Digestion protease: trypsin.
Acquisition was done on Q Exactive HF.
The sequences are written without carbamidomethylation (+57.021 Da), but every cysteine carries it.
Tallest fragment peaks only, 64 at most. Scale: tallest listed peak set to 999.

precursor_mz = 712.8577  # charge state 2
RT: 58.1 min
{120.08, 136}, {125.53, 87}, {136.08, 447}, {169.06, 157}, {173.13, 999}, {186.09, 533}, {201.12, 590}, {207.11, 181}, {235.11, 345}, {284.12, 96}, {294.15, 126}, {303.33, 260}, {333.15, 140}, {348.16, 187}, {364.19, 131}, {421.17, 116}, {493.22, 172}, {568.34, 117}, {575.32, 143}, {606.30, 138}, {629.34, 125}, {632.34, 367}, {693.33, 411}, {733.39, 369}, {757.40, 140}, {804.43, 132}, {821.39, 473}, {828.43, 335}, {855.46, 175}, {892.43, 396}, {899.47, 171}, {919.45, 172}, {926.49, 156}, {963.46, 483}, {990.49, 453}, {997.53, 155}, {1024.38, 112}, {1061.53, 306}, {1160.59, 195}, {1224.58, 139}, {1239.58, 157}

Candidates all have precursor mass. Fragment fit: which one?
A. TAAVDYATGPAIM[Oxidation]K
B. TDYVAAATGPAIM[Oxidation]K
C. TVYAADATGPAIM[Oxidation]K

Option C, TVYAADATGPAIM[Oxidation]K.

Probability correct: 99%
Interpreted peaks:
m/z 136.08: immonium Y
m/z 173.13: a2
m/z 201.12: b2
m/z 207.11: int YA-CO
m/z 235.11: int YA
m/z 294.15: y2
m/z 364.19: b3
m/z 421.17: int YAAD
m/z 568.34: y6-CH4SO
m/z 575.32: y5
m/z 632.34: y6
m/z 733.39: y7
m/z 804.43: y8
m/z 919.45: y9
m/z 926.49: y10-CH4SO
m/z 990.49: y10
m/z 997.53: y11-CH4SO
m/z 1061.53: y11
m/z 1160.59: y12-CH4SO
m/z 1224.58: y12
Likely co-fragmented peptide: GQFEAAQSLGM[Oxidation]NR [z=2] - b2 186.09, b3 333.15, y4 493.22, y5 606.30, y6 693.33, y7 821.39, y8 892.43, y9 963.46, y11 1239.58